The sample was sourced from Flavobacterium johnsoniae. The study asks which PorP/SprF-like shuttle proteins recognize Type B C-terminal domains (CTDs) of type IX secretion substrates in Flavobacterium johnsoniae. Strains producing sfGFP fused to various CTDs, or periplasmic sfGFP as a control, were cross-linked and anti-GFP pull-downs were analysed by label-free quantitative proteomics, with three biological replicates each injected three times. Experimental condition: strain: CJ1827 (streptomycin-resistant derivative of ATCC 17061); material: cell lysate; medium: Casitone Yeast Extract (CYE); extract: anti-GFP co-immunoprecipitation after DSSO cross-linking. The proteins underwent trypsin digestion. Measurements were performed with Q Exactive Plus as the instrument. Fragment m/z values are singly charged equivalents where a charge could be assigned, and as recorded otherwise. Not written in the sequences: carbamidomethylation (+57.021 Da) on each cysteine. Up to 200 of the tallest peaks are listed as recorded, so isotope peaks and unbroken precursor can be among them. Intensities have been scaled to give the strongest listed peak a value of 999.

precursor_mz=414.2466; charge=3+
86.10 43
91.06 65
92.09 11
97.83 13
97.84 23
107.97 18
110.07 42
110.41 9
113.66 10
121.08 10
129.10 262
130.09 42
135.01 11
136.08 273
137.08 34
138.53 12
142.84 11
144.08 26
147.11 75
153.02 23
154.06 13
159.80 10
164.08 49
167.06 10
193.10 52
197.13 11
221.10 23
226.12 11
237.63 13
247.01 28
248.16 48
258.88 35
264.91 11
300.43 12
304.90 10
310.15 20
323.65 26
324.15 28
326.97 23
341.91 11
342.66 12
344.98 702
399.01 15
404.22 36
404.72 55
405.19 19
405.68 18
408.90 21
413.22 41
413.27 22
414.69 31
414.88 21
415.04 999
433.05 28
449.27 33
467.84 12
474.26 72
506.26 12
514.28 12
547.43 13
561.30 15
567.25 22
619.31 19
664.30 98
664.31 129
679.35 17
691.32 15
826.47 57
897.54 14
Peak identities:
129.10	y1-H2O
130.09	y1-NH3
147.11	y1
226.12	b2-NH3
237.63	y4++
248.16	y2
449.27	y8++
474.26	y4
897.54	y8
Peptide call: KNTPVVKPETK - 90%
PTMs: none; Molecular formula: C55H97N15O17; Share of listed intensity explained: 14%; Bond coverage: 4 of 10; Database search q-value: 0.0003; Protein match: Outer membrane transport energization protein TonB (SAMN05444388_103444, A0A1M5LF65); Location: 115-125; Residues whose order the peaks leave open: K1-T3, P4-K7, P8-E9